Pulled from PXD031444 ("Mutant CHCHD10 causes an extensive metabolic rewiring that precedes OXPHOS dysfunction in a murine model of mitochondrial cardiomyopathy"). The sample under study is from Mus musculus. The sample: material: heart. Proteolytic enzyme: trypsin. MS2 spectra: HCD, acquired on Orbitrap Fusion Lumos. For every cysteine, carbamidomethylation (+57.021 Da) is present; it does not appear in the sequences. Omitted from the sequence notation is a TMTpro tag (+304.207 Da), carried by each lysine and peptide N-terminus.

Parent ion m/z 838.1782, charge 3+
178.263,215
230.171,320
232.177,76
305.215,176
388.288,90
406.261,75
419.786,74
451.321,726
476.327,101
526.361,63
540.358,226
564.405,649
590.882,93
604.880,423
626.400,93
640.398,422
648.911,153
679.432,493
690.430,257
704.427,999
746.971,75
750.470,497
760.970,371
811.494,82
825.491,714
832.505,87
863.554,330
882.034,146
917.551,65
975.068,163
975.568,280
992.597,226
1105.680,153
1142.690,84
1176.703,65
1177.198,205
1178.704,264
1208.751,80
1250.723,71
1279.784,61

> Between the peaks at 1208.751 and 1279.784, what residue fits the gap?
With a residue mass of 71.037, alanine (A) matches the gap of 71.033.

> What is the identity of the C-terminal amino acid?
It is lysine (K).

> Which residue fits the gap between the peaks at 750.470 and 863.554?
The gap equals 113.084 and corresponds to leucine or isoleucine (L/I), which has a residue mass of 113.084.

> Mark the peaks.
451.321  y1 +K
564.405  y2 +I
679.432  y3 +D
750.470  y4 +A
863.554  y5 +L
992.597  y6 +E
1105.680  y7 +L
406.261  b1 +T
419.786  b2²⁺ +K
476.327  b3²⁺ +L
540.358  b4²⁺ +Q
1208.751  b5 +E
604.880  b5²⁺
1279.784  b6 +A
640.398  b6²⁺
704.427  b7²⁺ +Q
760.970  b8²⁺ +L
825.491  b9²⁺ +E
882.034  b10²⁺ +L
917.551  b11²⁺ +A
975.068  b12²⁺ +D
975.568  y6-NH3
832.505  p-NH3³⁺
305.215  tag ion

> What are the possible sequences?
TKLQEAQLELADIK
Match probability: 0.99

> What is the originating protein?
Protein phosphatase 1 regulatory subunit 12B (Ppp1r12b, Q8BG95), residues 892 to 905.

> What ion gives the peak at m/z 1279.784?
Ion: b6. m/z: 1279.784. Corresponds to the first 6 residues (TKLQEA), charge 1+.